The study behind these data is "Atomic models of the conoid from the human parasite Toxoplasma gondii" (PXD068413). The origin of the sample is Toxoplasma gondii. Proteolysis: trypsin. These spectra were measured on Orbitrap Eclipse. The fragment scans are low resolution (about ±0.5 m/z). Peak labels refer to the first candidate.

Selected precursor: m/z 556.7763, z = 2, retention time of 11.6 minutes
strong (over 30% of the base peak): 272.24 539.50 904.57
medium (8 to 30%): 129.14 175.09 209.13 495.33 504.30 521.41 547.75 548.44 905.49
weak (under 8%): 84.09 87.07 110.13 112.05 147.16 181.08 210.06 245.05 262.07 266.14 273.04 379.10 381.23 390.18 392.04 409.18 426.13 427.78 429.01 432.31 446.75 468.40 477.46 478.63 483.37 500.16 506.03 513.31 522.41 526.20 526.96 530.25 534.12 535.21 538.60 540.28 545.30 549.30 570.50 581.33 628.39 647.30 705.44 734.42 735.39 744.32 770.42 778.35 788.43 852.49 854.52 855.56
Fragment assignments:
110.13: immonium H
175.09: y1
181.08: a2
209.13: b2
266.14: b3
272.24: y2
521.41: y10++
547.75: prec-H2O++
647.30: y6
734.42: y7
735.39: y7 M+1
904.57: y9
905.49: y9 M+1
Best match: AHGLSSNSSPR [0.99]
Modified residues: none | Formula: C44H73N17O17 | Theoretical neutral mass: 1111.5370 Da | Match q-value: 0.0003 | Protein match: Transcription elongation factor A TFIIS (TCEA1, A0A125YM38) | Location: 201-211 | Organism: Toxoplasma gondii | Residues the ladder does not order: S6-S9